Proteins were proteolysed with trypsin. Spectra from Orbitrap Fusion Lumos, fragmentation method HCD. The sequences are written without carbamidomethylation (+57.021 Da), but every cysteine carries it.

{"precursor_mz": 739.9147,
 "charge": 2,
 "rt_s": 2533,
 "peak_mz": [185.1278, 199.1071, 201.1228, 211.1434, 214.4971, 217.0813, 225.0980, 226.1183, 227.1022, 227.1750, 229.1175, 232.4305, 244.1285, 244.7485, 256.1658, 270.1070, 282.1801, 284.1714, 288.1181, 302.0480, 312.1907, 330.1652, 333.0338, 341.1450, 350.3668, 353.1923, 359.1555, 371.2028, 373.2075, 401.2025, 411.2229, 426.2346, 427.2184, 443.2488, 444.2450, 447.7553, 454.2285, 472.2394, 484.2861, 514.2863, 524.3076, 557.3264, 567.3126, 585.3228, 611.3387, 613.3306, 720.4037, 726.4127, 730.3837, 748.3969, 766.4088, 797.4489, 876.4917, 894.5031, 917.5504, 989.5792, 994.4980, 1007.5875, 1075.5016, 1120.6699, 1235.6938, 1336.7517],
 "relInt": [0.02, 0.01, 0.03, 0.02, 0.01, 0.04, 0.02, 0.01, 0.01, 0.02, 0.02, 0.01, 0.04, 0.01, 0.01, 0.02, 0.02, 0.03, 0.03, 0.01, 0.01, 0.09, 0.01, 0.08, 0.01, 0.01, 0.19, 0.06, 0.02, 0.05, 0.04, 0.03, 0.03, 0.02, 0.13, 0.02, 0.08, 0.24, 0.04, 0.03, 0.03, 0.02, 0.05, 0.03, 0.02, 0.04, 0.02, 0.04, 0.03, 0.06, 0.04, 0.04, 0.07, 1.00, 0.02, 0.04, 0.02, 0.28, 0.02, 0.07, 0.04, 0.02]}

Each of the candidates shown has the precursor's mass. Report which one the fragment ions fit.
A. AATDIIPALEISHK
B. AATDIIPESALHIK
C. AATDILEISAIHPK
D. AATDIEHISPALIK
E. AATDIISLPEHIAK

It's A: AATDIIPALEISHK. The matched b and y ions number 16 for A, 11 for B, 10 for C, 7 for D and 10 for E.

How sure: 99%
Peak annotations:
ion	m/z
int AL	185.1278
int IS	201.1228
int IP	211.1434
int TD	217.0813
int SH	225.0980
b3-H2O	226.1183
int II	227.1750
int DI	229.1175
b3	244.1285
int ATD-H2O	270.1070
int IPA	282.1801
y2	284.1714
int ATD	288.1181
int TDI	330.1652
b4-H2O	341.1450
y3-H2O	353.1923
b4	359.1555
y3	371.2028
int ATDI	401.2025
int PALE	411.2229
int TDII	443.2488
a5	444.2450
y8++	447.7553
b5-H2O	454.2285
b5	472.2394
y4	484.2861
int PALEI	524.3076
a6	557.3264
b6-H2O	567.3126
b6	585.3228
int PALEIS	611.3387
y5	613.3306
y6	726.4127
y7	797.4489
y8-H2O	876.4917
y8	894.5031
y9-H2O	989.5792
y9	1007.5875
y10	1120.6699
y11	1235.6938
y12	1336.7517